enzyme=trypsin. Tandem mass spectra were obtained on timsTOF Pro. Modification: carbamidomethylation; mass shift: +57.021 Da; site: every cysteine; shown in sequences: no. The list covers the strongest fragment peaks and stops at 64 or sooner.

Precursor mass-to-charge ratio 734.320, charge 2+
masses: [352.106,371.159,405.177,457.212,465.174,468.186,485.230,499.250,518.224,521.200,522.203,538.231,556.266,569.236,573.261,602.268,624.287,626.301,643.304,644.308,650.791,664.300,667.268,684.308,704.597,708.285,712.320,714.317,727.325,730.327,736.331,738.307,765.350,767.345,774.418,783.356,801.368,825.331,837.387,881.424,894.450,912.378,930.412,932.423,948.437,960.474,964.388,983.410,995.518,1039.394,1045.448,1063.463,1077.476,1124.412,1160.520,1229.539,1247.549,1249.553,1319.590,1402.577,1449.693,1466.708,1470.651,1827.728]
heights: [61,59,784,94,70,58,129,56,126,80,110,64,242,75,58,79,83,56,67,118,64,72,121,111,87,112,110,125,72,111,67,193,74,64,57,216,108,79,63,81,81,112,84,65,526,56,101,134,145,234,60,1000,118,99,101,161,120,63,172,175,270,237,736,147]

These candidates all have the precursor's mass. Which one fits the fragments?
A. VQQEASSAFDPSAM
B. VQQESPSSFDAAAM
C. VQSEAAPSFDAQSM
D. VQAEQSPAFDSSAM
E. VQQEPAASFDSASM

Answer: A
The b and y ion matches total 15 for A, 3 for B, 0 for C, 6 for D and 3 for E.

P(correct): 0.99
Annotated peaks: {"405.177": "y4", "485.230": "b4", "556.266": "b5", "643.304": "b6", "667.268": "y6", "712.320": "b7-H2O", "730.327": "b7", "738.307": "y7", "783.356": "b8-H2O", "801.368": "b8", "825.331": "y8", "912.378": "y9", "930.412": "b9-H2O", "948.437": "b9", "983.410": "y10", "1045.448": "b10-H2O", "1063.463": "b10", "1160.520": "b11", "1229.539": "b12-H2O", "1247.549": "b12"}